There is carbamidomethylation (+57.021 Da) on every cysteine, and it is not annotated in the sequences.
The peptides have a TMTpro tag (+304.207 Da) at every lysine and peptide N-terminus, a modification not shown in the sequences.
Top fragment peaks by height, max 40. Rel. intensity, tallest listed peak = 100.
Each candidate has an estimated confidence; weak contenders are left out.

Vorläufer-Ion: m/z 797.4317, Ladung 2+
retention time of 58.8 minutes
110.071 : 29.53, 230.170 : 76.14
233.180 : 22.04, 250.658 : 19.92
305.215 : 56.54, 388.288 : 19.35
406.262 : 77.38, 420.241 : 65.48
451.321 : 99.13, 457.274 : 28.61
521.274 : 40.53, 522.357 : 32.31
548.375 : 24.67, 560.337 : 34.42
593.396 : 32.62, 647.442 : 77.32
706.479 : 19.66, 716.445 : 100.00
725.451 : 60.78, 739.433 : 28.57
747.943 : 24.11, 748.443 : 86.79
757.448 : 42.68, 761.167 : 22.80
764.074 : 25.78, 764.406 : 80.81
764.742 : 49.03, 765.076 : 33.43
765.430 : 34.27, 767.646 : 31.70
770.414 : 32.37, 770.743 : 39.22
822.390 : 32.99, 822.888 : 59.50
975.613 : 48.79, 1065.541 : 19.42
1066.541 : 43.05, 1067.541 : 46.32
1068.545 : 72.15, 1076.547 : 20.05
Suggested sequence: M(ox)S(ph)PATIAAK
Confidence: 0.99
PTMs: oxidation on M1 and phosphorylation on S2 | Chemical formula: C54[13C]14H119N12[15N]4O22PS | Mass error: -0.4 ppm | Intensity explained: 25% | Species: Mus musculus | Observed mass: 1592.849 Da | Order not shown by the fragments: M1-S2, P3-T5
What each peak is: 305.215 -> cleaved tag, 451.321 -> y1+, 521.274 -> b2-H3PO4+, 522.357 -> y2+, 593.396 -> y3+, 706.479 -> y4+, 748.443 -> precursor-H3PO4++, 765.430 -> precursor-CH4SO++, 975.613 -> y7+

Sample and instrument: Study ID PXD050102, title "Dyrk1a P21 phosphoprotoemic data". This sample is of Mus musculus origin. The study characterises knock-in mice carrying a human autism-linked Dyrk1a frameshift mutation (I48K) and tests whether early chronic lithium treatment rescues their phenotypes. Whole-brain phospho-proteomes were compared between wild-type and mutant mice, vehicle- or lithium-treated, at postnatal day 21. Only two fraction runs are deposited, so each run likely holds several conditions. Experimental condition: material: whole brain; time: postnatal day 21; extract: phosphopeptide immunoaffinity enrichment. Protease used: trypsin. MS instrument: Orbitrap Fusion | fragmentation: HCD.